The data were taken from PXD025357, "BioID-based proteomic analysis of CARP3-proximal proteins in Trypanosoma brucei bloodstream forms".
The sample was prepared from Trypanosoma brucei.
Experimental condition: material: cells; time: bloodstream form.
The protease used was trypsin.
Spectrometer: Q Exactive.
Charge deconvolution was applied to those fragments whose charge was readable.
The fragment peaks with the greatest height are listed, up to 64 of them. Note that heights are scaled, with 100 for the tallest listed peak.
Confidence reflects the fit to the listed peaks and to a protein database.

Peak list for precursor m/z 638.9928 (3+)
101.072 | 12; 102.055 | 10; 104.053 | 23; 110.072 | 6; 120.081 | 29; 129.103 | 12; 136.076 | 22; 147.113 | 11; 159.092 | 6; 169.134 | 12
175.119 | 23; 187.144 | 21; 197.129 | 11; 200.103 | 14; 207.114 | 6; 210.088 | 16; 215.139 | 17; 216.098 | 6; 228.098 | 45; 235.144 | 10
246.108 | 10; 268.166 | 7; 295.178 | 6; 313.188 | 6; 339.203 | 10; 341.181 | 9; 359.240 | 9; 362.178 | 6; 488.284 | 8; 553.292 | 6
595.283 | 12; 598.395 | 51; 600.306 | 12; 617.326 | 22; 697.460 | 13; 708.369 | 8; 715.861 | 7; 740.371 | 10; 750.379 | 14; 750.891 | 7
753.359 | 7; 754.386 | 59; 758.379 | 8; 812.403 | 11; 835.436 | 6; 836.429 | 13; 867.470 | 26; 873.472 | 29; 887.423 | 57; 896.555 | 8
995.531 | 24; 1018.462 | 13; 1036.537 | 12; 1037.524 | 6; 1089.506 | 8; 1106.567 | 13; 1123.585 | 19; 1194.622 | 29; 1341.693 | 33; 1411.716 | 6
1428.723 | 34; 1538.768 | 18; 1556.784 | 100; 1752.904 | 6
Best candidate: GSTIGASFAQQLHEEAIR
ID confidence: 0.99
PTMs: none; Formula: C82H131N25O28; Backbone bonds with an ion: 14 of 17; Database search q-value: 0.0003; Precursor neutral mass: 1913.957 Da
Peak assignments: 175.119 [y1], 359.240 [y3], 488.284 [y4], 617.326 [y5], 754.386 [y6], 867.470 [y7], 995.531 [y8], 1123.585 [y9], 1194.622 [y10], 1341.693 [y11], 1428.723 [y12], 750.379 [y13(2+)], 1556.784 [y14], 835.436 [y15(2+)], 246.108 [b3], 1106.567 [y9-NH3], 553.292 [y9-H2O(2+)], 1538.768 [y14-H2O], 1752.904 [y16-H2O], 228.098 [b3-H2O], 341.181 [b4-H2O], 187.144 [TI-CO internal], 197.129 [TI-H2O internal], 200.103 [AQ internal], 215.139 [TI internal], 216.098 [GAS internal], 101.072 [imm. Q], 102.055 [imm. E], 110.072 [imm. H], 120.081 [imm. F]